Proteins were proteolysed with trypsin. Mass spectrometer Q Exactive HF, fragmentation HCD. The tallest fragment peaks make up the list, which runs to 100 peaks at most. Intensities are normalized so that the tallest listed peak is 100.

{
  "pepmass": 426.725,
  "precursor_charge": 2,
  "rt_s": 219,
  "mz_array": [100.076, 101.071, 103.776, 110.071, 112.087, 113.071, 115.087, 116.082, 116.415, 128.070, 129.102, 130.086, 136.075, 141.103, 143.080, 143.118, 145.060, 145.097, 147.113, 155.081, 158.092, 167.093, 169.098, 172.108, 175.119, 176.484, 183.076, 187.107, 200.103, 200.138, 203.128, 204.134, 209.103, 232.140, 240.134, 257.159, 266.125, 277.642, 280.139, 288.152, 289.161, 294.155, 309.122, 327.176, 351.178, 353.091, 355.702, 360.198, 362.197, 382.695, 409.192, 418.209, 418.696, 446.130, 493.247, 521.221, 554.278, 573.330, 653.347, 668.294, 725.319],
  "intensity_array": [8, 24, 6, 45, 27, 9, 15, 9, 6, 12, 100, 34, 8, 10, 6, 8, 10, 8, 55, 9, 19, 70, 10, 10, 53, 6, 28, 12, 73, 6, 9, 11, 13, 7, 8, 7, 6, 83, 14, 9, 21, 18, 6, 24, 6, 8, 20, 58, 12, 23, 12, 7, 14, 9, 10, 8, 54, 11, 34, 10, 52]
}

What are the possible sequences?
* AQVH[+57.0215]AGGR, probable

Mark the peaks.
y5(2+)	277.64
b2	200.10
y4	360.20
y5	554.28
y1	175.12
Imm-H	110.07
y6	653.35
b2-NH3	183.08
Imm-R-NH3	112.09
Imm-Q	101.07
y6(2+)	327.18
y7-NH3(2+)	382.70
y3	289.16
y1-NH3	158.09
internal VH[+57.0215]	294.16
a2	172.11
b4	493.25
precursor-NH3(2+)	418.21
y2	232.14
internal H[+57.0215]A	266.13

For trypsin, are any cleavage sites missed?
Missed cleavages: none.

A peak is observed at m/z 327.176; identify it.
You are looking at y6(2+) at m/z 327.176, which corresponds to the last 6 residues (VHAGGR), charge 2+.

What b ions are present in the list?
b2 and b4.

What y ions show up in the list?
y1, y2, y3, y4, y5 and y6.